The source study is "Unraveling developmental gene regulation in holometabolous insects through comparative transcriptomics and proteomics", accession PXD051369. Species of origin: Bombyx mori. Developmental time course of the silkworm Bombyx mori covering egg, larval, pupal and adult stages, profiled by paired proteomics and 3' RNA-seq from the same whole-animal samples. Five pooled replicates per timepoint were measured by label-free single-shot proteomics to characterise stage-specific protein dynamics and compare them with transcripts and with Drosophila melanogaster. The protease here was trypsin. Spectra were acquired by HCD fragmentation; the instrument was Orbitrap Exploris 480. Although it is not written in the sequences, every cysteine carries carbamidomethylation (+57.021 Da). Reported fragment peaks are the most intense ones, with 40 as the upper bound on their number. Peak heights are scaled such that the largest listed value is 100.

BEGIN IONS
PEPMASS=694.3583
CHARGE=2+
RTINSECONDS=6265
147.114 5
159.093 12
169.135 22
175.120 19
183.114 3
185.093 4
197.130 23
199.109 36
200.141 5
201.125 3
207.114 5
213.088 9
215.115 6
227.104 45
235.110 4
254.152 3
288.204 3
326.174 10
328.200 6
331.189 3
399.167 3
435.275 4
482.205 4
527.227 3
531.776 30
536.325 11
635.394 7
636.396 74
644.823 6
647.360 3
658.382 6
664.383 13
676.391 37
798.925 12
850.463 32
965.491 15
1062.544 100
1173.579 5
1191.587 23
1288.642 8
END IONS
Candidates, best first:
- VPEPDWQTFIR - 99%
PTMs: none
Molecular formula: C65H94N16O18
Calculated monoisotopic mass: 1386.6932 Da
Intensity explained: 71%
Cleavages seen: 10 of 10
Measured neutral mass: 1386.702 Da
Peak assignments: 1062.544 is y(8), 227.104 is int(PE), 199.109 is int(PE-28), 850.463 is y(6), 531.776 is y(8)^2, 1191.587 is y(9), 197.130 is b(2), 169.135 is a(2), 175.120 is y(1), 965.491 is y(7), 664.383 is y(5), 159.093 is W immonium, 536.325 is y(4), 326.174 is b(3), 213.088 is int(PD), 1288.642 is y(10), 644.823 is y(10)^2, 1173.579 is y(9)-18, 435.275 is y(3), 185.093 is int(PD-28), 288.204 is y(2), 647.360 is y(5)-17, 399.167 is int(PDW), 527.227 is int(PDWQ)